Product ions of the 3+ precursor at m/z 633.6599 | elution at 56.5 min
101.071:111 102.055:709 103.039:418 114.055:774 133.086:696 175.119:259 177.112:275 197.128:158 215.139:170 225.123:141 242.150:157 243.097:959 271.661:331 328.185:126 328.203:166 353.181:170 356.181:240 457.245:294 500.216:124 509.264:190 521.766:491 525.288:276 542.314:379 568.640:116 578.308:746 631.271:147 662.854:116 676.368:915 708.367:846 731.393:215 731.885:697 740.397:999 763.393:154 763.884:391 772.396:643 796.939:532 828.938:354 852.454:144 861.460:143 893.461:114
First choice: [Acetyl]-AELQM[Oxidation]LLEEEIPGGRR (99%)
Modifications: acetylation on the N-terminus and oxidation on M5
Share of listed intensity explained: 76%
Cleavages seen: 11 of 15
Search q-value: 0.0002
From protein: Abl interactor 2 (ABI2, Q9NYB9)
Organism: Homo sapiens
Annotation: 175.12 = y1, 542.31 = y5, 271.66 = y5^2, 328.20 = y6^2, 457.25 = y8^2, 521.77 = y9^2, 578.31 = y10^2, 708.37 = y12^2, 772.40 = y13^2, 828.94 = y14^2, 893.46 = y15^2, 114.06 = b1, 243.10 = b2, 356.18 = b3, 631.27 = b5, 525.29 = y5-NH3, 676.37 = y12-CH4SO^2, 740.40 = y13-CH4SO^2, 763.39 = y13-H2O^2, 763.88 = y13-NH3^2, 796.94 = y14-CH4SO^2, 861.46 = y15-CH4SO^2, 328.19 = a3, 242.15 = int. LQ, 101.07 = immonium Q, 102.06 = immonium E

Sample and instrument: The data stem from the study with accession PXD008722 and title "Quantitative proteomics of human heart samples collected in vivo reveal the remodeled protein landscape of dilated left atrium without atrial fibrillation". The analysed material came from Homo sapiens. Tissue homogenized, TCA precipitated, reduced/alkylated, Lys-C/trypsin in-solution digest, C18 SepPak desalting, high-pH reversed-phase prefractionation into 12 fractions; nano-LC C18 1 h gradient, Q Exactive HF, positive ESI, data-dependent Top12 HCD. enzyme=trypsin. The fragments were produced by HCD.